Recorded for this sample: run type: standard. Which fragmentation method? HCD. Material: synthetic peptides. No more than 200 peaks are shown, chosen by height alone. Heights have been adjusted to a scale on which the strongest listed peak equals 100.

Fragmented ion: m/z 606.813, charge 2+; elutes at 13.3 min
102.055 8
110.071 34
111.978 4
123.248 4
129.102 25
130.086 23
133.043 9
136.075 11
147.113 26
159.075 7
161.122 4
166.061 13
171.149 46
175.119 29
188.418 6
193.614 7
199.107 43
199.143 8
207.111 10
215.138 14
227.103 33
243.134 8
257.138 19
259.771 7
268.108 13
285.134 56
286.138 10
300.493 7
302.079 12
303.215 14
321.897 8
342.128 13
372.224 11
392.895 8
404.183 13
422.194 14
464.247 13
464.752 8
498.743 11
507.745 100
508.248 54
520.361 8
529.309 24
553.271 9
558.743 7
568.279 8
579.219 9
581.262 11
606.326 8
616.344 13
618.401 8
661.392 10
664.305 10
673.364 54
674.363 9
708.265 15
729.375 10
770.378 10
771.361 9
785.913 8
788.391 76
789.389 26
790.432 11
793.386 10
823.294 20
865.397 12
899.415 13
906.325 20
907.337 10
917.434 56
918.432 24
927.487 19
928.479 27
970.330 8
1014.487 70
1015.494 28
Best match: VVPEDGSPEKR, secure, 99%
PTMs: none
Formula: C51H85N15O19
Calculated monoisotopic mass: 1211.6146 Da
Explained intensity: 54%
Observed mass: 1211.611 Da
Residues the ladder does not order: P8-E9
What each peak is:
175.119 → y1+
303.215 → y2+
529.309 → y4+
616.344 → y5+
673.364 → y6+
788.391 → y7+
917.434 → y8+
1014.487 → y9+
507.745 → y9++
199.143 → b2+
770.378 → y7-H2O+
771.361 → y7-NH3+
899.415 → y8-H2O+
498.743 → y9-H2O++
171.149 → a2+
199.107 → internal-PE-CO
227.103 → internal-PE
342.128 → internal-PED
102.055 → imm. E
508.248 → y9++ 13C
674.363 → y6+ 13C
789.389 → y7+ 13C
918.432 → y8+ 13C
1015.494 → y9+ 13C
Probably mixed in: FHHEASGVTVK [z=2] - y1+ 147.113, b2+ 285.134, b3+ 422.194, y7+ 661.392, y8+ 790.432, b8+ 865.397, y9+ 927.487